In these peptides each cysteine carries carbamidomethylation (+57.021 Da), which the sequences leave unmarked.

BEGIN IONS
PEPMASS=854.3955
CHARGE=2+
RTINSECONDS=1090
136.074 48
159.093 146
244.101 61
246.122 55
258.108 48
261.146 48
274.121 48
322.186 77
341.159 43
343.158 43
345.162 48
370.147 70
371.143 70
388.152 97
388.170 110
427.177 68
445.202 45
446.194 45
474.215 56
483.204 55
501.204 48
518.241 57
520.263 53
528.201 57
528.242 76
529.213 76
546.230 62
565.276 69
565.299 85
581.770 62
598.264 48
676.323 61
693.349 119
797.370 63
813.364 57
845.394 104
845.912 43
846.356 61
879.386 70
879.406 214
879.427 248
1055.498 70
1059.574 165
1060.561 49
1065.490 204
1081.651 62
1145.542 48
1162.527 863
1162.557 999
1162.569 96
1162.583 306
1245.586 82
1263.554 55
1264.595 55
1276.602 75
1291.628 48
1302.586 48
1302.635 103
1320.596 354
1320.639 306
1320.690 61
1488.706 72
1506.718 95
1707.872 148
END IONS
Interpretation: NSWGTPWGEQGWFR (confidence 0.99)
Modified residues: none; Intensity explained: 45%; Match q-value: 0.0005; Taxon: Strongyloides stercoralis; Precursor neutral mass: 1706.776 Da; Order not fixed by the main ion series: G4-T5, G8-E9, G11-W12, F13-R14
Interpreted peaks:
1162.557,y9
1320.596,y11
879.406,y7
1065.490,y8
159.093,imm W
693.349,y5
845.394,precursor-H2O++
1506.718,y12
565.299,y4
1245.586,y10-H2O
322.186,y2
529.213,b5-NH3
1488.706,y12-H2O
370.147,b3-H2O
427.177,b4-H2O
797.370,y13++
546.230,b5
581.770,y9++
676.323,y5-NH3
246.122,int(SW-CO)
598.264,int(PWGEQ)
258.108,int(EQ)
274.121,int(SW)
1302.586,y11-H2O
341.159,int(PWG)

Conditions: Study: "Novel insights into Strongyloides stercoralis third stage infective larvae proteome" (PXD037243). Sample: Strongyloides stercoralis. Experimental condition: material: infective third-stage larvae (iL3); time: 3 days agar plate culture; extract: RapiGest SF in TEAB lysate, tryptic digest. Enzyme used for proteolysis: trypsin. Instrument = TripleTOF 5600.